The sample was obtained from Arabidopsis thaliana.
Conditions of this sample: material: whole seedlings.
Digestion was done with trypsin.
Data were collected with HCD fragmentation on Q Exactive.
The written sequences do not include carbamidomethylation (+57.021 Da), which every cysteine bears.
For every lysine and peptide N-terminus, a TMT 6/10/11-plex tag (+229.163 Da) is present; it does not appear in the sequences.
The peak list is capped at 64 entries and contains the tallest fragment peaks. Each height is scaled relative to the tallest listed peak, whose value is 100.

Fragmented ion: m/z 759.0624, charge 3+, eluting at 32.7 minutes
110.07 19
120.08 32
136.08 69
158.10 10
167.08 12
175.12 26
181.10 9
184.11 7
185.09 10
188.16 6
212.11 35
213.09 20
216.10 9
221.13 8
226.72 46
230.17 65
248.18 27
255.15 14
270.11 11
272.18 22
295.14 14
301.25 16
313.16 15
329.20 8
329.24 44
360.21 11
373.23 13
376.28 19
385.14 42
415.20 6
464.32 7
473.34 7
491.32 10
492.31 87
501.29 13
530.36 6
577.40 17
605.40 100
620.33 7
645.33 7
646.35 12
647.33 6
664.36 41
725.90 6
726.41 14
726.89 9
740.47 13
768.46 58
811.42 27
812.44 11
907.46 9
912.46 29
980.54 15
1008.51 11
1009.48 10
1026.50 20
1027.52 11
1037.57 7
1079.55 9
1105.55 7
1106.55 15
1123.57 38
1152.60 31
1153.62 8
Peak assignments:
- 175.12: y1 +R
- 272.18: y2 +P
- 373.23: y3 +T
- 501.29: y4 +Q
- 664.36: y5 +Y
- 811.42: y6 +F
- 1123.57: y9 +PNT
- 329.24: b1 +V
- 492.31: b2 +Y
- 605.40: b3 +I
- 768.46: b4 +Y
- 980.54: b6 +PD
- 1037.57: b7 +G
- 1152.60: b8 +D
- 158.10: y1-NH3
- 255.15: y2-NH3
- 646.35: y5-H2O
- 647.33: y5-NH3
- 1008.51: y8-H2O
- 1009.48: y8-NH3
- 1105.55: y9-H2O
- 1106.55: y9-NH3
- 301.25: a1
- 464.32: a2
- 577.40: a3
- 740.47: a4
- 184.11: PN-CO internal
- 185.09: PD-CO internal
- 212.11: PN internal
- 213.09: PD internal
- 216.10: NT internal
- 270.11: PDG internal
- 295.14: PNT-H2O internal
- 313.16: PNT internal
- 385.14: PDGD internal
- 120.08: F immonium
- 136.08: Y immonium
- 230.17: tag ion
- 812.44: y6 isotope
- 1153.62: b8 isotope
Putative peptide: VYIYPDGDPNTFYQTPR
Chance of being right: 99%
Lower-ranked matches: none close
Mods: only the fixed ones
Chemical formula: C103[13C]4H152N23[15N]O31
Calculated monoisotopic mass: 2274.1160 Da
Precursor error: +21.7 ppm
Share of listed intensity explained: 76%
Backbone bonds with an ion: 13 of 16
Neutral mass: 2274.165 Da
Order taken from the database: P5-D6, P9-T11